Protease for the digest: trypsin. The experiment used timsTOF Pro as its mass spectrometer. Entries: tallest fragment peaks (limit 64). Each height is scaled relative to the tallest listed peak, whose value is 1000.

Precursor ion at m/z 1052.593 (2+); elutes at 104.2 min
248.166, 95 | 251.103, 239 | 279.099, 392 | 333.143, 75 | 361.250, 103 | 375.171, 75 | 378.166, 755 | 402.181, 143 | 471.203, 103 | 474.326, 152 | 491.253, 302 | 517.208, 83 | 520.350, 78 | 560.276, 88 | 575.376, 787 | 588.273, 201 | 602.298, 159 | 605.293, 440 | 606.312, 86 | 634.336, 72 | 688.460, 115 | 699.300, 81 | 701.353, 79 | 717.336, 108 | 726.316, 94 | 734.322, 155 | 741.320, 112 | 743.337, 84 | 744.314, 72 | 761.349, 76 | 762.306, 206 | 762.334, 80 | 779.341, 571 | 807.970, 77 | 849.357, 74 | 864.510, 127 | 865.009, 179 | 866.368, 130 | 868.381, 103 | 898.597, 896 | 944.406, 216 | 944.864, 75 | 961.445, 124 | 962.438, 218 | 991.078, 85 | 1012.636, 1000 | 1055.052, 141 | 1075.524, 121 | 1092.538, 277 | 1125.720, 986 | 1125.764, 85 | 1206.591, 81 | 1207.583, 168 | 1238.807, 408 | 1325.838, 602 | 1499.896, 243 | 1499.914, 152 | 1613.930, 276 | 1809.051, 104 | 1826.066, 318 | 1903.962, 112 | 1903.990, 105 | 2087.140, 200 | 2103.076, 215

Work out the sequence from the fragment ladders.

Converting the precursor at m/z 1052.593 (2+) to neutral mass gives 2103.171 Da.

y ladder (C-terminus first), start = water + proton (19.018):
y ion 361.250: +342.232 = an unresolved gap
y ion 474.326: +113.076 = L/I
y ion 575.376: +101.050 = T
y ion 688.460: +113.084 = L/I
y ion 898.597: +210.137 = a gap, perhaps L/I + P
y ion 1012.636: +114.039 = N
y ion 1125.720: +113.084 = L/I
y ion 1238.807: +113.087 = L/I
y ion 1325.838: +87.031 = S
y ion 1499.896: +174.058 = C(+71.04)
y ion 1613.930: +114.034 = N
y ion 1826.066: +212.136 = a gap, perhaps L/I + V
MH+ exceeds the last y ion by 278.11, corresponding to a gap, perhaps F + M

From the N-terminus, the b series, with one proton (1.007) as its origin:
b2 279.099: +278.092 = a gap, perhaps D + Y, or F + M, or M + M(+15.99)
b3 378.166: +99.067 = V
b4 491.253: +113.087 = L/I
b5 605.293: +114.040 = N
b6 779.341: +174.048 = C(+71.04)
b7 866.368: +87.027 = S
b9 1092.538: +226.170 = possibly L/I + L/I
b10 1206.591: +114.053 = N

From these steps alone: {278.092}VLNC[Propionamide]SLLN{210.137}LTL{342.232}. Read L as L or I.

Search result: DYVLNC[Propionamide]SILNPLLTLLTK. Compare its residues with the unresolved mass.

278.092 = DY (calculated 278.090)
210.137 = PL (calculated 210.137)
342.232 = LTK (calculated 342.227)
Total: 2103.165 Da calculated, 2103.171 Da from the precursor.

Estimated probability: 0.99
Matched peaks:
251.103,a2
279.099,b2
361.250,y3
375.171,int(C[Propionamide]SI)
378.166,b3
402.181,int(LNC[Propionamide])
474.326,y4
491.253,b4
575.376,y5
588.273,b5-NH3
605.293,b5
688.460,y6
762.306,b6-NH3
779.341,b6
849.357,b7-NH3
866.368,b7
898.597,y8
961.445,b8-H2O
962.438,b8-NH3
1012.636,y9
1075.524,b9-NH3
1092.538,b9
1125.720,y10
1206.591,b10
1238.807,y11
1325.838,y12
1499.896,y13
1613.930,y14
1809.051,y16-NH3
1826.066,y16